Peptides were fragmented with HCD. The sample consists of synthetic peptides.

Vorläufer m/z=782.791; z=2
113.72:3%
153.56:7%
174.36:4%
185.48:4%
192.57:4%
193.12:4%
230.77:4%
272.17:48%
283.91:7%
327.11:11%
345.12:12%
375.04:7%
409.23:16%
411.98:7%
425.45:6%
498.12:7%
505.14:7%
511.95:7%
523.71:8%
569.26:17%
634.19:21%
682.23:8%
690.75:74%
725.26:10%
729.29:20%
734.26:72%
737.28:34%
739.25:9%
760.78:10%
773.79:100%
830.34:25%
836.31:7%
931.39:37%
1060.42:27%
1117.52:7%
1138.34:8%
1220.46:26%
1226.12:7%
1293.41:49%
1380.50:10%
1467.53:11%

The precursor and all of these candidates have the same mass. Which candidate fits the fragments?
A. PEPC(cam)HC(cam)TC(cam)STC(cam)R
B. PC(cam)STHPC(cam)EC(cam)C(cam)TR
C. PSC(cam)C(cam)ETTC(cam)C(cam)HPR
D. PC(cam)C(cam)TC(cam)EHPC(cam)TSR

Result: C, PSC(cam)C(cam)ETTC(cam)C(cam)HPR.

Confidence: secure
Fragment annotation: 272.17: y2, 327.11: b3-H2O, 345.12: b3, 409.23: y3, 505.14: b4, 569.26: y4, 634.19: b5, 682.23: y10-NH3^2+, 690.75: y10^2+, 725.26: y11-H2O^2+, 729.29: y5, 734.26: y11^2+, 773.79: parent-H2O^2+, 830.34: y6, 931.39: y7, 1060.42: y8, 1138.34: b9-H2O, 1220.46: y9, 1293.41: b10, 1380.50: y10, 1467.53: y11